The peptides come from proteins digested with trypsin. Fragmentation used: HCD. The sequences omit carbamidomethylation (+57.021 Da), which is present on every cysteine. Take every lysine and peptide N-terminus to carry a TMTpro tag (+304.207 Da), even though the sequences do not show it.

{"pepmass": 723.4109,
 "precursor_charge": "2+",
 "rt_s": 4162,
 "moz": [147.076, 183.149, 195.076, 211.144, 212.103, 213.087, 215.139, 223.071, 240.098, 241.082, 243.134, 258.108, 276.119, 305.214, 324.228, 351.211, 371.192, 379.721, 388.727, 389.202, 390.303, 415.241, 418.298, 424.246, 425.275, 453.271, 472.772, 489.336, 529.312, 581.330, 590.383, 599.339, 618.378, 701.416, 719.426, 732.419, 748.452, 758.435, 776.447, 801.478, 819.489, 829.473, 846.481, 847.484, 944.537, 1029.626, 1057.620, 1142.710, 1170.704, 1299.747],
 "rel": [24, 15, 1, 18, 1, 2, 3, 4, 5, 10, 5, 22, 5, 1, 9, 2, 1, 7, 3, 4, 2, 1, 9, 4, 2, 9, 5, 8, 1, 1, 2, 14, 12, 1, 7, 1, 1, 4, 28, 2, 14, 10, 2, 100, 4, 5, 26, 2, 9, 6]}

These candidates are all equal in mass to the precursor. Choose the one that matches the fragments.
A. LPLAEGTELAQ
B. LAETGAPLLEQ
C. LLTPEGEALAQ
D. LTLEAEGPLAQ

LAETGAPLLEQ (B).

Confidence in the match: 99%
What each peak is: b6+ (847.48), b5+ (776.45), b8+ (1057.62), y1+ (147.08), y2-H2O+ (258.11), internal-PL (211.14), internal-PL-CO (183.15), a6+ (819.49), y5+ (599.34), b3+ (618.38), b6-H2O+ (829.47), b9+ (1170.70), internal-PLLE (453.27), b1+ (418.30), internal-PLL (324.23), b2+ (489.34), b4+ (719.43), b10+ (1299.75), internal-LE (243.13), a8+ (1029.63), y2+ (276.12), b5-H2O+ (758.44), y3+ (389.20), b7+ (944.54), internal-LE-CO (215.14), a1+ (390.30), a3+ (590.38), a9+ (1142.71), y5-H2O+ (581.33), b4-H2O+ (701.42), cleaved tag (305.21), a5+ (748.45), y3-H2O+ (371.19)